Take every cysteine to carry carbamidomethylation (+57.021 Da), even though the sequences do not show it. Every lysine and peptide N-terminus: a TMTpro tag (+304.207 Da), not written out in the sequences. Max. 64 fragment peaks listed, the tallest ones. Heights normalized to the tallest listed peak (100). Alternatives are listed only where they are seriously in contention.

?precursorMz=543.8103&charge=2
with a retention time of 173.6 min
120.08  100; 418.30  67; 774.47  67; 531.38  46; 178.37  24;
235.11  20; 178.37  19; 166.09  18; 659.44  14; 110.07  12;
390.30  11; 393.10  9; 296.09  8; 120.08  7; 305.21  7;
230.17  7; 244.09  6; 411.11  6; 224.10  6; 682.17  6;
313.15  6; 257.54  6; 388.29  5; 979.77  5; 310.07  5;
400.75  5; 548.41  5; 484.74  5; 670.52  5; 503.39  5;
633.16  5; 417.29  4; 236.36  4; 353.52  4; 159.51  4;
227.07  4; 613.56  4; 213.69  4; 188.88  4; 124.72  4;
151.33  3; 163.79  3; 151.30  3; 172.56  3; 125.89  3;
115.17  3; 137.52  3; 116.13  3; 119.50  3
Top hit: ILGEGFF
Estimated probability: 0.85
Modifications: only the fixed ones
Elemental formula: C47[13C]7H80N8[15N]2O13
Precursor mass error: -2.0 ppm
Intensity explained: 57%
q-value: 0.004
Protein: Protein-tyrosine kinase 2-beta (Ptk2b, Q9QVP9)
Location: 430-436
Observed mass: 1085.606 Da
Peaks accounted for: 120.08 = Imm-F, 166.09 = y1, 244.09 = int. GEG, 305.21 = intact tag, 313.15 = y2, 390.30 = a1, 418.30 = b1, 503.39 = a2, 531.38 = b2, 774.47 = b5

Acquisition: The sample originates from Mus musculus. Conditions of this sample: material: pancreas tissue; extract: phosphopeptide enrichment (Fe-NTA). The proteins had been digested by trypsin. Note that the data were acquired on Orbitrap Fusion Lumos with HCD fragmentation.